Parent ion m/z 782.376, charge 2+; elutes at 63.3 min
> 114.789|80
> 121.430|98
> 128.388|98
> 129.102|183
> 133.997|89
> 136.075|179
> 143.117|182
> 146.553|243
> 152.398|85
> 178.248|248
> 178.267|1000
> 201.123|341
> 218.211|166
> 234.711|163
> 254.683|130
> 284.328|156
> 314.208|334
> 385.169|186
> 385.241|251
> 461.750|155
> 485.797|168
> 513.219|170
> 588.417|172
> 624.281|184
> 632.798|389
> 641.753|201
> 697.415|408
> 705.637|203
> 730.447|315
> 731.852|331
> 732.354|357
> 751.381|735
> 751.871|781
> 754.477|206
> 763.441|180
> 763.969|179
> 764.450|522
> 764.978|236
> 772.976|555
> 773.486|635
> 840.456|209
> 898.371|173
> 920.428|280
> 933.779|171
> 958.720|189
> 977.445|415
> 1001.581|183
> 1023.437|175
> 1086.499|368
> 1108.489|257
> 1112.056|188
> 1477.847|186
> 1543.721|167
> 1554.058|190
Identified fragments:
- y_8+, 920.428
- y_9+ +G, 977.445
- y_10+ +M, 1108.489
- y_11++ +R, 632.798
- b_10+, 1086.499
- y_11-NH3++, 624.281
- a_2+, 143.117
Top candidate: GLERMGPVMDRMAT (prob. 90%)
PTMs: none | Elemental formula: C63H110N20O20S3 | Monoisotopic mass: 1562.7367 Da | Share of listed intensity explained: 14% | Cleavages seen: 5 of 13 | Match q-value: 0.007 | Organism: Homo sapiens

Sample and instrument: Organism of origin: Homo sapiens. The study profiles HLA class I and class II (HLA-DR) ligandomes of primary acute myeloid leukemia tumor samples and two AML cell lines to look for endogenous neoantigens from recurrent shared mutations such as NPM1. Thirteen patient PBMC samples were each measured three times with complementary acquisition methods on an Orbitrap Elite, and the cell lines were measured on a Fusion Lumos. Experimental condition: clinical group: acute myeloid leukemia; extract: HLA-bound peptides (immunoprecipitation). Was there a digestion step? No, the peptides were measured without protease treatment. The fragments were produced by HCD.